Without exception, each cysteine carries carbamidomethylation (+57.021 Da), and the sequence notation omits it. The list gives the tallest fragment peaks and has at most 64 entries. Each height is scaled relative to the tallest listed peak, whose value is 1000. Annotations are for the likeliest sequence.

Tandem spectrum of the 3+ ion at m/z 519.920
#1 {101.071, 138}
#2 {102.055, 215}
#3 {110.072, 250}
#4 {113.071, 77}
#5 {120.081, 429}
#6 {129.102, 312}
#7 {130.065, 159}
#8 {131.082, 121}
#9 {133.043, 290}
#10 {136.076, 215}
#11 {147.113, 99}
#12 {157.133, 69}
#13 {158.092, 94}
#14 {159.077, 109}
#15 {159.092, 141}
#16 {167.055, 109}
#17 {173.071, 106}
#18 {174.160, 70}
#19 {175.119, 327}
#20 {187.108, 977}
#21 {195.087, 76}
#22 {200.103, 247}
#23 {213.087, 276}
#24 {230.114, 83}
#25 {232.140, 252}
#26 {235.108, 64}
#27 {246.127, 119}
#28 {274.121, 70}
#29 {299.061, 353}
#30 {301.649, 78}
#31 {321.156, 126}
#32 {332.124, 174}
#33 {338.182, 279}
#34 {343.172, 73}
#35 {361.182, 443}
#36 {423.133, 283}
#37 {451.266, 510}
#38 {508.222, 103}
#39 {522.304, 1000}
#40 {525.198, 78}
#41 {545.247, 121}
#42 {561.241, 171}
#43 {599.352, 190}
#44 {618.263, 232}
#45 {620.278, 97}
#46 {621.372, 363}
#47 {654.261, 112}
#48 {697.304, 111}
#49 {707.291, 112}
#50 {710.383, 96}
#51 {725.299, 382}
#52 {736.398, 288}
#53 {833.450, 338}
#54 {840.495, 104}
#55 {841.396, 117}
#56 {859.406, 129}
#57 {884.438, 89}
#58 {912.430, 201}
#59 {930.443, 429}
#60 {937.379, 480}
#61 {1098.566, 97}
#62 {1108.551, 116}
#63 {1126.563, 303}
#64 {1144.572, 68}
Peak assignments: y1 +R at 175.119, y2 +Y at 338.182, y3 +L at 451.266, y4 +A at 522.304, y5 +V at 621.372, y6 +D at 736.398, y7 +P at 833.450, y10 +HGA at 1098.566, b2 +GT at 159.077, b6 at 654.261, b7 +A at 725.299, b9 +PD at 937.379, y1-NH3 at 158.092, y2-NH3 at 321.156, b7-H2O at 707.291, a2 at 131.082, a7 at 697.304, Imm-H at 110.072, Imm-Y at 136.076, Imm-W at 159.092
Best hit: GTWDHGAPDVALYR
Certainty: confident, 99%
Modifications: none; Calculated monoisotopic mass: 1556.7372 Da; Intensity explained: 40%; Neutral mass: 1556.738 Da; Order not fixed by the main ion series: G1-T2, W3-D4, H5-G6

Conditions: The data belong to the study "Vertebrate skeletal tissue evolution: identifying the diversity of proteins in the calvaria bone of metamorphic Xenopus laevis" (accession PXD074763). Sample source (organism): Xenopus laevis. Stage NF60 calvaria cleaned with collagenase/trypsin and dried, chondroitinase-treated, then extracted sequentially with 4 M guanidine (E1) and 0.5 M EDTA (E2). SP3 cleanup and trypsin digestion, reversed-phase nanoLC on UltiMate 3000 with Q Exactive HF-X, HCD. The proteins had been digested by trypsin. The instrument used was Q Exactive HF-X. Charge deconvolution was applied to those fragments whose charge was readable.